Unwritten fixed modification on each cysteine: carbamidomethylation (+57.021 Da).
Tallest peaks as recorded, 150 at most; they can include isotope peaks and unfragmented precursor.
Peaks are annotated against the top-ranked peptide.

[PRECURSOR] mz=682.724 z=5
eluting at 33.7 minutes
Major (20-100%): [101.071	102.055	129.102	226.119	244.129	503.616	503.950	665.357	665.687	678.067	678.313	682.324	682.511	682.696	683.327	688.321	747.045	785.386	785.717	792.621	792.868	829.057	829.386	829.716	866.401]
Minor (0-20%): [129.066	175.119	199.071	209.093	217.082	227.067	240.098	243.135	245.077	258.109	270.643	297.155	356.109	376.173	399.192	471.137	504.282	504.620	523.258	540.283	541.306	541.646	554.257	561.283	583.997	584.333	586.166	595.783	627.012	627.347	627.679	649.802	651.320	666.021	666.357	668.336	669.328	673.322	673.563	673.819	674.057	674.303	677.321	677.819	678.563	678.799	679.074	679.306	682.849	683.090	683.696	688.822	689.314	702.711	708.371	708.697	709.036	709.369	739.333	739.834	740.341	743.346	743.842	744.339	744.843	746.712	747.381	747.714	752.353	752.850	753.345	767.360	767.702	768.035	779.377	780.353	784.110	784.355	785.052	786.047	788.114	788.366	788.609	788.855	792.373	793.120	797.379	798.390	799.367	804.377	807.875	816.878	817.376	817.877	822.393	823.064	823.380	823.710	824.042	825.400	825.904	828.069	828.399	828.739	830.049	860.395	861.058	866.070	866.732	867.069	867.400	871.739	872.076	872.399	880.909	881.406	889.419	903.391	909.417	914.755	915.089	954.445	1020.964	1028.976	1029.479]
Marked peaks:
  376.173 y3
  561.283 y5
  595.783 y10^2+
  688.321 y12^2+
  752.353 y13^2+
  816.878 y14^2+
  880.909 y15^2+
  1028.976 y18^2+
  767.360 y20^3+
  829.057 y22^3+
  871.739 y23^3+
  914.755 y24^3+
  244.129 b2
  540.283 b5
  270.643 b5^2+
  668.336 b6
  797.379 b7
  399.192 b7^2+
  677.321 b12^2+
  825.400 b15^2+
  889.419 b16^2+
  243.135 y2-H2O
  743.346 y13-H2O^2+
  743.842 y13-NH3^2+
  807.875 y14-H2O^2+
  872.399 y15-NH3^2+
  226.119 b2-H2O
  523.258 b5-NH3
  651.320 b6-NH3
  779.377 b7-H2O
  780.353 b7-NH3
  679.306 prec-NH3^5+
  297.155 internal PAQ
  554.257 internal PAQQE
  101.071 imm(Q)
  102.055 imm(E)
  688.822 y12^2+ isotope
  744.339 y13-NH3^2+ isotope
  744.843 y13-NH3^2+ 2nd isotope
  752.850 y13^2+ isotope
  798.390 b7 isotope
  817.376 y14^2+ isotope
  817.877 y14^2+ 2nd isotope
  825.904 b15^2+ isotope
  829.386 y22^3+ isotope
  829.716 y22^3+ 2nd isotope
  830.049 y22^3+ 3rd isotope
  872.076 y23^3+ isotope
  881.406 y15^2+ isotope
  915.089 y24^3+ isotope
  1029.479 y18^2+ isotope
Interpretation: DKPAQQEQGQDKPAQQEQGQDEQEKGKDEL [90%]
PTMs: none | Elemental formula: C138H221N43O58 | Explained intensity: 30% | Cleavages seen: 14 of 29 | Observed mass: 3408.584 Da | Residues the ladder does not order: D1-K2, P3-Q5, G9-Q10, D11-K12, P13-Q15, G19-Q20, D21-K25, G26-K27, D28-L30

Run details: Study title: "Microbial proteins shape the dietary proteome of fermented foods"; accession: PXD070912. Metaproteomic survey of 17 fermented foods, each analysed in triplicate, to measure how much microbial protein contributes to the food proteome. This subset holds three tempeh runs. The sample: material: tempeh; extract: SDS lysate, S-Trap tryptic peptides. Protein digestion was performed with trypsin. Recorded with HCD fragmentation (instrument: Orbitrap Exploris 480).